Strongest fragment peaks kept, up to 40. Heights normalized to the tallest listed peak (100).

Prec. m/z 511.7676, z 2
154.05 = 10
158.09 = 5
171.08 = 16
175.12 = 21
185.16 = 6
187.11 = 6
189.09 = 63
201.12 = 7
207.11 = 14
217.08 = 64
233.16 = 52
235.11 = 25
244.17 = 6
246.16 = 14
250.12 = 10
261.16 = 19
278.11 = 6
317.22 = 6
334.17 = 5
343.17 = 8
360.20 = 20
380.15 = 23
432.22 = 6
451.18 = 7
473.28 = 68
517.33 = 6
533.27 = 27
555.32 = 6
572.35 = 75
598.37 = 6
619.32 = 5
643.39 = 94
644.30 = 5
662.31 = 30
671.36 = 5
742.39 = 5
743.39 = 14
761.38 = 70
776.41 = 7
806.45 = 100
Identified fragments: 175.12 -> y1, 246.16 -> y2, 360.20 -> y3, 473.28 -> y4, 572.35 -> y5, 643.39 -> y6, 806.45 -> y7, 217.08 -> b2, 380.15 -> b3, 451.18 -> b4, 158.09 -> y1-NH3, 343.17 -> y3-NH3, 555.32 -> y5-NH3, 189.09 -> a2, 207.11 -> internal YA-CO, 235.11 -> internal YA, 334.17 -> internal YAV
Call: SEYAVLNAR
Conf.: 99%
PTMs: none; Bond coverage: 7 of 8; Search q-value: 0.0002; Source protein: Probable glycine dehydrogenase (decarboxylating) subunit 2 (gcvPB, O67740); Residues: 346-354; Observed mass: 1021.521 Da; Peptide ends: one end was not made by the enzyme; Order taken from the database: S1-E2

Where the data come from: The sample originates from Aquifex aeolicus. Digestion of the proteins employed trypsin. For these measurements the instrument was Q Exactive and fragmentation was done by HCD.